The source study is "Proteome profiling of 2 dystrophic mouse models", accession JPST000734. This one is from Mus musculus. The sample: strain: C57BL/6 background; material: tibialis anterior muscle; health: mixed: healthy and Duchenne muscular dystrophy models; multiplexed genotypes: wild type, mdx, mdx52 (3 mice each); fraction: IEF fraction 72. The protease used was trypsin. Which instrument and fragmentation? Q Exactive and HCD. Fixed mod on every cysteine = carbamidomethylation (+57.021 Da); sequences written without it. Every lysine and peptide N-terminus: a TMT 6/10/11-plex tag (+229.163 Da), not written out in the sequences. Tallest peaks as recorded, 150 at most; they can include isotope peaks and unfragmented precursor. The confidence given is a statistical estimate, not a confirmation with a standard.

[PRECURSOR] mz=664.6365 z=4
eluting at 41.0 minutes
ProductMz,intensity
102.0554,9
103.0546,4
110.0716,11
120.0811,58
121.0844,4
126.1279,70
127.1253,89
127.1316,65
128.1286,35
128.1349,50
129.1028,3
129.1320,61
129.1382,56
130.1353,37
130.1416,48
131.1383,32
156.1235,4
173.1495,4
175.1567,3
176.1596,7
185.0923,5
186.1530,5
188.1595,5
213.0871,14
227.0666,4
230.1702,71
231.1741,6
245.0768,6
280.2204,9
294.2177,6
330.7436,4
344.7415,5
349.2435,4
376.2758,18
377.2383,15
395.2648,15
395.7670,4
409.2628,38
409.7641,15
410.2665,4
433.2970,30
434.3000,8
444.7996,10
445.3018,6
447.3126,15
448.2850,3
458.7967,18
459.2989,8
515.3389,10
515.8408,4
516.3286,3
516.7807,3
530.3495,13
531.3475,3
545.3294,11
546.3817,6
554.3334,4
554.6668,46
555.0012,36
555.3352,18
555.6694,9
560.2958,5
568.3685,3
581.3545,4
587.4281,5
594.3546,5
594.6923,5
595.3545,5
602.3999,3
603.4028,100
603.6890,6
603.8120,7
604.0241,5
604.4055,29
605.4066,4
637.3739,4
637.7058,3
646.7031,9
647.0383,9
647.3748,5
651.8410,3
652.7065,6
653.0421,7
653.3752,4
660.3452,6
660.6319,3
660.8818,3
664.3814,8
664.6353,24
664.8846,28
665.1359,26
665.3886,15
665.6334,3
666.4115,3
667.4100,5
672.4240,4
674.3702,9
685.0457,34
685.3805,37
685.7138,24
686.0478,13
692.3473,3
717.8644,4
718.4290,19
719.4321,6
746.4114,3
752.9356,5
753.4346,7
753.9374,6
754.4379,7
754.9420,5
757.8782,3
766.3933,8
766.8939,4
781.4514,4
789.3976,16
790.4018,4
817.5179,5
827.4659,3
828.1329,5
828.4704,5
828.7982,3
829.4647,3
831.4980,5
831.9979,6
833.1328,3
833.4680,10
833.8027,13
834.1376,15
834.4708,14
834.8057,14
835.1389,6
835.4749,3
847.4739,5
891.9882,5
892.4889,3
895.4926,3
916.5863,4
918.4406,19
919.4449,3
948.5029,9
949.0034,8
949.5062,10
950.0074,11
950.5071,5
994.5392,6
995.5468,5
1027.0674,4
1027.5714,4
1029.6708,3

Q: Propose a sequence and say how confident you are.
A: KTEVLCKDFEDGIGK
Confidence in the match: 99%

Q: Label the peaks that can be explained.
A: 102.06 imm E; 120.08 imm F; 121.08 imm F iso1; 126.13 reporter; 127.13 reporter; 127.13 reporter; 128.13 reporter; 128.13 reporter; 129.13 reporter; 129.14 reporter; 130.14 reporter; 130.14 reporter; 131.14 reporter; 227.07 int ED-H2O; 230.17 intact tag; 231.17 intact tag iso1; 245.08 int ED; 294.22 b1 2+; 344.74 b2 2+; 376.28 y1; 409.26 b3 2+; 409.76 b3 2+ iso1; 410.27 b3 2+ iso2; 433.30 y2; 434.30 y2 iso1; 458.80 b4 2+; 459.30 b4 2+ iso1; 515.34 b5 2+; 515.84 b5 2+ iso1; 516.33 b7 3+; 546.38 y3; 554.67 b8 3+; 555.00 b8 3+ iso1; 555.34 b8 3+ iso2; 555.67 b8 3+ iso3; 587.43 b1; 603.40 y4; 603.69 b9 3+; 604.02 b9 3+ iso1; 646.70 b10 3+; 647.04 b10 3+ iso1; 647.37 b10 3+ iso2; 664.64 parent 4+; 664.88 parent 4+ iso1; 665.14 parent 4+ iso2; 665.39 parent 4+ iso3; 685.05 b11 3+; 685.38 b11 3+ iso1; 685.71 b11 3+ iso2; 686.05 b11 3+ iso3; 718.43 y5; 719.43 y5 iso1; 746.41 int LCKD; 817.52 b3; 831.50 b8 2+; 832.00 b8 2+ iso1; 847.47 y6; 916.59 b4; 994.54 y7; 995.55 y7 iso1; 1027.07 b11 2+; 1027.57 b11 2+ iso1; 1029.67 b5

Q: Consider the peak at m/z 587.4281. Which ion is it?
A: m/z 587.4281, ion b1, the first residue (K), charge 1+.

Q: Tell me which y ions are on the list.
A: y1, y2, y3, y4, y5, y6 and y7.

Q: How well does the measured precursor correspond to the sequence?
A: The theoretical value, m/z 664.6354, yields a relative error of +1.7 ppm.

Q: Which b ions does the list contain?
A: b1, b2, b3, b4, b5, b7, b8, b9, b10 and b11.